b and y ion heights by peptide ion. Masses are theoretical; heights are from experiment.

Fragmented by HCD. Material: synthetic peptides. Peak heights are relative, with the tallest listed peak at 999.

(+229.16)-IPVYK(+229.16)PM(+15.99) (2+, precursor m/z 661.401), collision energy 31
263.106 70 = y2
343.254 999 = b1
440.307 10 = b2
490.278 60 = y6++
530.352 200 = b5++
539.375 30 = b3
578.878 20 = b6++
620.364 30 = y3
702.439 20 = b4
783.427 20 = y4
882.496 10 = y5
979.548 430 = y6

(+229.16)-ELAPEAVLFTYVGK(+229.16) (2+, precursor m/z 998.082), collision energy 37
359.213 759 = b1
376.276 200 = y1
433.297 549 = y2
472.297 879 = b2
532.366 250 = y3
543.334 999 = b3
640.387 30 = b4
695.429 190 = y4
769.429 160 = b5
796.477 190 = y5
840.466 240 = b6
939.535 210 = b7
943.545 170 = y6
1052.619 120 = b8
1056.629 140 = y7
1155.698 50 = y8
1199.687 50 = b9
1226.735 40 = y9
1300.735 30 = b10
1355.777 10 = y10
1452.830 160 = y11
1463.798 10 = b11
1523.867 40 = y12
1562.867 10 = b12
1636.951 20 = y13

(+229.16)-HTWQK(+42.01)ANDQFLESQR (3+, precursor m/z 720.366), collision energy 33
175.119 360 = y1
303.178 110 = y2
327.682 170 = b3++
367.229 450 = b1
390.210 639 = y3
391.711 230 = b4++
468.277 599 = b2
476.764 999 = b5++
512.282 190 = b6++
519.252 599 = y4
569.304 110 = b7++
626.817 200 = b8++
632.336 699 = y5
654.356 450 = b3
690.847 100 = b9++
764.381 60 = b10++
779.405 569 = y6
782.415 649 = b4
907.463 280 = y7
952.520 150 = b5
1022.490 230 = y8
1136.533 280 = y9
1207.570 190 = y10
1252.627 40 = b8
1377.676 50 = y11
1380.686 30 = b9

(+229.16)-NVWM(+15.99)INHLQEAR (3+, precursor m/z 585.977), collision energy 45
175.119 370 = y1
246.156 509 = y2
344.213 769 = b1
375.199 90 = y3
377.204 50 = y6++
443.282 999 = b2
503.257 320 = y4
616.341 400 = y5
629.361 539 = b3
753.400 150 = y6
776.396 110 = b4
867.443 110 = y7
889.480 10 = b5
980.527 30 = y8
1003.523 20 = b6

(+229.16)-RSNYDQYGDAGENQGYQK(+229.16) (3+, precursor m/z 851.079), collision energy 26
433.222 799 = b5++
504.334 200 = y2
664.807 999 = b9++
724.419 400 = y4
793.358 400 = b12++
850.379 400 = b13++
914.408 400 = b14++

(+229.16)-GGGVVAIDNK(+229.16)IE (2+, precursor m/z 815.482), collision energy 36
287.192 166 = b1
344.213 141 = b2
401.235 307 = b3
500.303 845 = b4
599.371 781 = b5
618.402 230 = y3
643.880 90 = y10++
670.409 730 = b6
685.414 999 = b10++
732.445 922 = y4
741.956 986 = b11++
783.493 397 = b7
847.472 359 = y5
898.520 768 = b8
960.556 179 = y6
1012.562 154 = b9
1031.593 295 = y7
1130.662 154 = y8
1286.752 397 = y10

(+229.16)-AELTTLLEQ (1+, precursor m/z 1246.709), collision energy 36
301.207 280 = b1
430.250 999 = b2
543.334 609 = b3
644.382 739 = b4
745.429 919 = b5
858.513 490 = b6
971.597 160 = b7
1100.640 100 = b8

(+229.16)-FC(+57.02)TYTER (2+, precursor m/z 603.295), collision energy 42
175.119 999 = y1
304.162 90 = y2
377.239 240 = b1
405.209 60 = y3
537.269 270 = b2
568.273 70 = y4
638.317 390 = b3
669.320 70 = y5
801.380 140 = b4
829.351 100 = y6
902.428 70 = b5

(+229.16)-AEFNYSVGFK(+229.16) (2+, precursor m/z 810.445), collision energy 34
301.207 460 = b1
376.276 629 = y1
430.250 789 = b2
523.344 240 = y2
577.318 330 = b3
580.366 999 = y3
679.434 330 = y4
691.361 539 = b4
766.466 579 = y5
854.425 430 = b5
929.529 270 = y6
941.457 440 = b6
1040.525 310 = b7
1043.572 230 = y7
1097.547 200 = b8
1190.641 290 = y8
1244.615 190 = b9
1319.683 180 = y9

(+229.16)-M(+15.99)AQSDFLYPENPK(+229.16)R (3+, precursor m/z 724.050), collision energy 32
175.119 176 = y1
315.218 59 = y3++
372.240 529 = y4++
377.206 118 = b1
485.288 588 = y6++
566.819 294 = y7++
576.301 59 = b3
623.361 59 = y8++
629.430 59 = y3
696.896 999 = y9++
743.473 118 = y4
754.409 59 = y10++
778.360 353 = b5
797.925 118 = y11++
861.954 118 = y12++
872.515 59 = y5
897.473 470 = y13++
925.429 294 = b6
969.568 881 = y6
1038.513 235 = b7
1132.631 294 = y7
1201.576 235 = b8

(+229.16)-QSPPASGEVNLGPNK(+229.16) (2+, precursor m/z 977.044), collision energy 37
358.229 919 = b1
376.276 330 = y1
445.261 949 = b2
490.319 40 = y2
542.314 60 = b3
587.371 589 = y3
644.393 999 = y4
706.391 40 = y12++
710.403 150 = b5
754.917 410 = y13++
757.477 340 = y5
797.435 90 = b6
798.433 30 = y14++
871.520 350 = y6
970.588 170 = y7
983.500 240 = b8
1082.568 130 = b9
1099.631 50 = y8
1156.652 130 = y9
1196.611 210 = b10
1243.684 130 = y10
1309.695 120 = b11
1314.721 70 = y11
1366.716 90 = b12
1411.774 170 = y12
1508.827 310 = y13
1595.859 100 = y14

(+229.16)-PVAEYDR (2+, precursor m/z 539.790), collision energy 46
175.119 999 = y1
290.146 50 = y2
327.223 20 = b1
426.291 240 = b2
453.209 130 = y3
497.328 250 = b3
582.252 30 = y4
626.371 210 = b4
653.289 60 = y5
752.357 40 = y6
789.434 20 = b5

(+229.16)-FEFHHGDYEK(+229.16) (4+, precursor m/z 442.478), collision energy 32
309.827 10 = b5+++
367.177 190 = b7+++
376.276 839 = y1
377.239 40 = b1
395.708 20 = b4++
464.237 90 = b5++
492.748 110 = b6++
505.318 230 = y2
506.281 110 = b2
550.262 999 = b7++
631.793 100 = b8++
653.350 110 = b3
668.382 20 = y3
790.409 290 = b4